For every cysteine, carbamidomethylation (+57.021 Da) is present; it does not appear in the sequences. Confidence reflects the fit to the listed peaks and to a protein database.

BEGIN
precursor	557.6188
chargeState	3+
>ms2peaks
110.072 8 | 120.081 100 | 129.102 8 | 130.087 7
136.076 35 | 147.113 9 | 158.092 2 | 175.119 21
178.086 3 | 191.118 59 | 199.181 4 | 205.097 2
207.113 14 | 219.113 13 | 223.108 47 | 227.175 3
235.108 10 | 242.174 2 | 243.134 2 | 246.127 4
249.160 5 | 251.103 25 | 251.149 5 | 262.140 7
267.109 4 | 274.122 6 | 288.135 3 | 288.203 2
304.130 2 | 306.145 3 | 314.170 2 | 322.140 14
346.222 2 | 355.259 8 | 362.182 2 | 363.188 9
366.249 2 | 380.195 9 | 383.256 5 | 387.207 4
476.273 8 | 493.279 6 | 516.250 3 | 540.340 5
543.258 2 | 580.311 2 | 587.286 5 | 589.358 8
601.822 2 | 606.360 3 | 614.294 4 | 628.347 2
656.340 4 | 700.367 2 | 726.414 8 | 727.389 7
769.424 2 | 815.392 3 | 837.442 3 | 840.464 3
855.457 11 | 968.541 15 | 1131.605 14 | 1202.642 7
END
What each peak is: 110.072: immonium H, 120.081: immonium F, 129.102: y1-H2O, 130.087: y1-NH3, 136.076: immonium Y, 147.113: y1, 191.118: a2, 199.181: LL-CO internal, 207.113: FS-CO internal, 219.113: b2, 223.108: SY-CO internal, 227.175: LL internal, 235.108: FS internal, 243.134: LE internal, 251.103: SY internal, 251.149: HL internal, 262.140: y2, 267.109: EH internal, 288.135: b3-H2O, 304.130: SYA-H2O internal, 306.145: b3, 322.140: SYA internal, 362.182: LEH-H2O internal, 363.188: y3, 380.195: LEH internal, 476.273: y4, 493.279: LEHL internal, 543.258: YLEH internal, 589.358: y5, 601.822: y10²⁺, 726.414: y6, 837.442: y7-H2O, 855.457: y7, 968.541: y8, 1131.605: y9, 1202.642: y10
Candidate: AFSYAYLEHLLTDK (confidence 0.99)
Modifications: none
Cleavages seen: 12 of 13
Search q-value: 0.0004
Order not shown by the fragments: A1-F2

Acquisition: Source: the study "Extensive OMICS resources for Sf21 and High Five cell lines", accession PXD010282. Organisms in this study: Spodoptera frugiperda and Trichoplusia ni. Recorded for this sample: strain: Sf21; material: cells; extract: tryptic peptides, high pH reversed-phase prefractionated; method: MaxQuant Andromeda peak list, HCD FTMS. The protease used was trypsin. Note that fragments of known charge are reported as if singly charged.